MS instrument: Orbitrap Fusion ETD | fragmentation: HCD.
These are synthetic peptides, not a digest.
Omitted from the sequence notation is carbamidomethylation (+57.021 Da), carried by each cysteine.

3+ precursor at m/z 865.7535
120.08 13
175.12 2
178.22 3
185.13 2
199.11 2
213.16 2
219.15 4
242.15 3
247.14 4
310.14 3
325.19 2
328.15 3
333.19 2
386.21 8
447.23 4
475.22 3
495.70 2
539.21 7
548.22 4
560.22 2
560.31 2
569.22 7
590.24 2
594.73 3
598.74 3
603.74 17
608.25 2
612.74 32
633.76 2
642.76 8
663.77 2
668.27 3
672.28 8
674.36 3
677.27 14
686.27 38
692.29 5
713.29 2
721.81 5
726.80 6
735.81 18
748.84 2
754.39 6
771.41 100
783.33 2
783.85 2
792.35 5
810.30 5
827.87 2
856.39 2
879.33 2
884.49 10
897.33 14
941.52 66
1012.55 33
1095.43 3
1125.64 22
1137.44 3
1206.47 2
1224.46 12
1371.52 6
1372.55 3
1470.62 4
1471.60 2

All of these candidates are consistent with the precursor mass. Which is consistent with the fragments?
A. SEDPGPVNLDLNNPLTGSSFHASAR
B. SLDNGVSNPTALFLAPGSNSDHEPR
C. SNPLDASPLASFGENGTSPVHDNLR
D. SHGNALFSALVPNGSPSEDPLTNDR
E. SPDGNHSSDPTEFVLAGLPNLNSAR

Answer: E
In terms of matched b and y ions, the counts are 2 for A, 1 for B, 1 for C, 1 for D and 24 for E.

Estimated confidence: 99%
Ions assigned: 175.12 = y1; 333.19 = y3; 447.23 = y4; 560.31 = y5; 674.36 = y6; 771.41 = y7; 386.21 = y7^2+; 884.49 = y8; 941.52 = y9; 1012.55 = y10; 1125.64 = y11; 608.25 = b6; 897.33 = b9; 1095.43 = b11; 548.22 = b11^2+; 1224.46 = b12; 612.74 = b12^2+; 1371.52 = b13; 686.27 = b13^2+; 1470.62 = b14; 735.81 = b14^2+; 792.35 = b15^2+; 827.87 = b16^2+; 856.39 = b17^2+; 754.39 = y7-17; 590.24 = b6-18; 677.27 = b7-18; 879.33 = b9-18; 539.21 = b11-18^2+; 1206.47 = b12-18; 603.74 = b12-18^2+; 726.80 = b14-18^2+; 783.85 = b15-17^2+; 185.13 = int(LA); 199.11 = int(PT); 213.16 = int(VL); 219.15 = int(FV-28); 242.15 = int(LAG); 247.14 = int(FV); 310.14 = int(PTE-18); 325.19 = int(LPN); 328.15 = int(PTE); 475.22 = int(PTEF); 120.08 = F immonium; 1372.55 = b13 isotope